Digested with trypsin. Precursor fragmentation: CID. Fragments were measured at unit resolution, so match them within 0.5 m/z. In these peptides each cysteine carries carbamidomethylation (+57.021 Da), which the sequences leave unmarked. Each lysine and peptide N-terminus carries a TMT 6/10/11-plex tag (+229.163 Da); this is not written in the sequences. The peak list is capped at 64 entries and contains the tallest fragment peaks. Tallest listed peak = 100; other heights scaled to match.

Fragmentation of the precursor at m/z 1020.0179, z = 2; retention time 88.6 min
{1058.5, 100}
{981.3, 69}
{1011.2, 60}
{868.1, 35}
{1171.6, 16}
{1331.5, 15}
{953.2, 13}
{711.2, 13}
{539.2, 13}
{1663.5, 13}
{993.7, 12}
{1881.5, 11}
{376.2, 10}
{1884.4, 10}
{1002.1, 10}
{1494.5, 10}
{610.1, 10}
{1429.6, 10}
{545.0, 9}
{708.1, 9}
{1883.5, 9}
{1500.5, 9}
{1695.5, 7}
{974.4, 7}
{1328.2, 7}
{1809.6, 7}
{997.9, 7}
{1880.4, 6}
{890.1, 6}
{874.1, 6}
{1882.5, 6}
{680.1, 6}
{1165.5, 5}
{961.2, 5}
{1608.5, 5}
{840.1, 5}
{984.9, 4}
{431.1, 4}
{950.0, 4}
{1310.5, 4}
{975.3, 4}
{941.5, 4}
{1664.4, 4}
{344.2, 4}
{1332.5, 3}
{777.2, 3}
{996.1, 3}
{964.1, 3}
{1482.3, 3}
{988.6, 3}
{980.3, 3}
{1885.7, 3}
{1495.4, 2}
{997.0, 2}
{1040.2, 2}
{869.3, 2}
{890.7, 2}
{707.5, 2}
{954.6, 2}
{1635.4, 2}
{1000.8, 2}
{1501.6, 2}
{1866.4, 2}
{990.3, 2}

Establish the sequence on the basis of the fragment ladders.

The neutral mass of the precursor (m/z 1020.0179, 2+) is 2038.021 Da.

y ions in order from the C-terminus, measured from water plus a proton (19.018):
y1 376.2: +357.2 = K(+229.16)
y2 539.2: +163.0 = Y
y3 610.1: +70.9 = A
y4 711.2: +101.1 = T
y5 874.1: +162.9 = Y
y6 961.2: +87.1 = S
y7 1058.5: +97.3 = P
y8 1171.6: +113.1 = L/I
y9 1331.5: +159.9 = C(+57.02)
y10 1494.5: +163.0 = Y
y11 1608.5: +114.0 = N
y12 1695.5: +87.0 = S
Delta mass, final y ion to intact peptide (MH+): 343.5 = N with the terminal +229.16

Beginning at a proton (1.007), read the b ions from the N-terminus:
b1 344.2: +343.2 = N with the terminal +229.16
b2 431.1: +86.9 = S
b3 545.0: +113.9 = N
b4 708.1: +163.1 = Y
b5 868.1: +160.0 = C(+57.02)
b6 981.3: +113.2 = L/I
b8 1165.5: +184.2 = possibly A + L/I, or P + S
b9 1328.2: +162.7 = Y
b10 1429.6: +101.4 = T
b11 1500.5: +70.9 = A
b12 1663.5: +163.0 = Y
Gap between the last b ion and the whole peptide (MH+, less water): 357.5 = K(+229.16)

Matched peptide: NSNYCLPSYTAYK. Calculated mass: 2038.024 Da. Note that the steps do not separate L from I.

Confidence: confident
Fragment annotation: b1 (344.2); y1 (376.2); b2 (431.1); y2 (539.2); b3 (545.0); y3 (610.1); a4 (680.1); b4 (708.1); y4 (711.2); a5 (840.1); b5 (868.1); b5 13C (869.3); y5 (874.1); a6 (953.2); y6 (961.2); b6-NH3 (964.1); b6 (981.3); parent-H2O++ (1011.2); y7 (1058.5); b8 (1165.5); y8 (1171.6); b9-H2O (1310.5); b9 (1328.2); y9 (1331.5); y9 13C (1332.5); b10 (1429.6); y10 (1494.5); y10 13C (1495.4); b11 (1500.5); b11 13C (1501.6); y11 (1608.5); b12 (1663.5); b12 13C (1664.4); y12 (1695.5)